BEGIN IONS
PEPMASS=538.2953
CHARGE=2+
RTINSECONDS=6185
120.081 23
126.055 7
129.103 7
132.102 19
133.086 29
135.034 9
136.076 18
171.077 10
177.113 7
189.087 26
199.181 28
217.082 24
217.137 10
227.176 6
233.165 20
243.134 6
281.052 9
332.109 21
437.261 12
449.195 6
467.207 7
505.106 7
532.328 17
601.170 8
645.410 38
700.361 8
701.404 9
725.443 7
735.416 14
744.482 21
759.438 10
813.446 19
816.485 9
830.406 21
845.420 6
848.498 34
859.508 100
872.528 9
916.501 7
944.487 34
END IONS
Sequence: SEDVIRLMI
ID confidence: 99%
Mods: none
Elemental formula: C46H82N12O15S
Precursor error: +1.6 ppm
Explained intensity: 48%
Bond coverage: 7 of 8
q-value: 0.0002
Protein match: Protein unc-119 homolog B (UNC119B, A6NIH7)
Taxon: Homo sapiens
Neutral mass: 1074.576 Da
Order not shown by the fragments: S1-E2
Assignments: y1 at 132.102; a2 at 189.087; b2 at 217.082; b3 at 332.109; y4 at 532.328; y5 at 645.410; b6 at 700.361; y6 at 744.482; b7 at 813.446; y7 at 859.508; b8 at 944.487

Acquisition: The sample was taken from Homo sapiens. Experimental condition: material: primary tumor tissue (large intestine); clinical group: mucinous adenocarcinoma; extract: HLA class I peptides (W6/32 immunoprecipitation). These are peptides measured without any protease digest. Tandem mass spectra were obtained on Orbitrap Ascend.